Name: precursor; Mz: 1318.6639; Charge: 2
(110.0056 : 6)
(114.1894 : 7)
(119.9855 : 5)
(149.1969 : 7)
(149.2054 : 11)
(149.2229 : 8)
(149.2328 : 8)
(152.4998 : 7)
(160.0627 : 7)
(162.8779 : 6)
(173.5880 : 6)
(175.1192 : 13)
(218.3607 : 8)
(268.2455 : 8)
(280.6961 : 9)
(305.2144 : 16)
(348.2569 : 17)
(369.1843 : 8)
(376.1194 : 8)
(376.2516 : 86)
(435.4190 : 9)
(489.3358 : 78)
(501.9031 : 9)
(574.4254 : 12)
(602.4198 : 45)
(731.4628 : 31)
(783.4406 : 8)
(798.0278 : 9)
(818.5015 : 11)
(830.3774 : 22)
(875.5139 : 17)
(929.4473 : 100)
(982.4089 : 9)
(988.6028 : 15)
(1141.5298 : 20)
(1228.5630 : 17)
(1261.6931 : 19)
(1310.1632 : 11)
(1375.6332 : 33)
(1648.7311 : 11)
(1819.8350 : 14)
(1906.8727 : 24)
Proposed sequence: [TMTpro]-ALIESGLGTDFSPDVGYNGYTR
Reliability: 99%
Competing matches: none in contention
Precursor error: +1.6 ppm
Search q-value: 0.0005
Protein's organism: Mus musculus
Measured neutral mass: 2635.313 Da
Residues whose order the peaks leave open: G8-D10, P13-D14, G16-T21
Interpreted peaks:
- y1, 175.12
- intact tag, 305.21
- a1, 348.26
- b1, 376.25
- b2, 489.34
- a3, 574.43
- b3, 602.42
- b4, 731.46
- b5, 818.50
- y7, 830.38
- b6, 875.51
- y8, 929.45
- b7, 988.60
- y10, 1141.53
- y11, 1228.56
- b10, 1261.69
- prec-NH3^2+, 1310.16
- y12, 1375.63
- y15, 1648.73

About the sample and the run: The sample material stems from Mus musculus. Recorded for this sample: strain: C57BL/6J; genotype: wild type; mixed in run: ages 6, 15, 24 and 30 months. Digestion was done with trypsin. These spectra were measured on Orbitrap Fusion Lumos.